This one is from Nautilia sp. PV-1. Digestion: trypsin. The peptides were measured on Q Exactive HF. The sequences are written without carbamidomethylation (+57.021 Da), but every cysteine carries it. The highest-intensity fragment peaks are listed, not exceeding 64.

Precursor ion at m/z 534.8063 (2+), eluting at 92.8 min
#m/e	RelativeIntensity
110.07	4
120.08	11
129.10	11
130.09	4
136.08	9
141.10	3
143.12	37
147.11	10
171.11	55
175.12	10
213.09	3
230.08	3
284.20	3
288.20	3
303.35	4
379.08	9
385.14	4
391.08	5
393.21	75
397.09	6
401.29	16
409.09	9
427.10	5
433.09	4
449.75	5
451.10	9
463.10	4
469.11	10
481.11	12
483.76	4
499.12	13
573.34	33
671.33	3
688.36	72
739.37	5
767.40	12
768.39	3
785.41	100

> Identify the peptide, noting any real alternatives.
AVLPN[Deamidated]GDIIR [99%]

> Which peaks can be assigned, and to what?
y7 (785.41), y7^2+ (393.21), y6 (688.36), b2 (171.11), a2 (143.12), y5 (573.34), y3 (401.29), y7-H2O (767.40), y1 (175.12), y8^2+ (449.75), internal-PN[Deamidated]GD (385.14), y6-NH3 (671.33), y7-NH3 (768.39), internal-PN[Deamidated] (213.09), b3 (284.20), y2 (288.20)

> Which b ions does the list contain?
b2 and b3.

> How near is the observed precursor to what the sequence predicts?
Taking 534.8060 as the calculated m/z, the error equals +0.5 ppm.

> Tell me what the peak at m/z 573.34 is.
The peak at m/z 573.34 is assigned to y5, which represents the last 5 residues (GDIIR), charge 1+.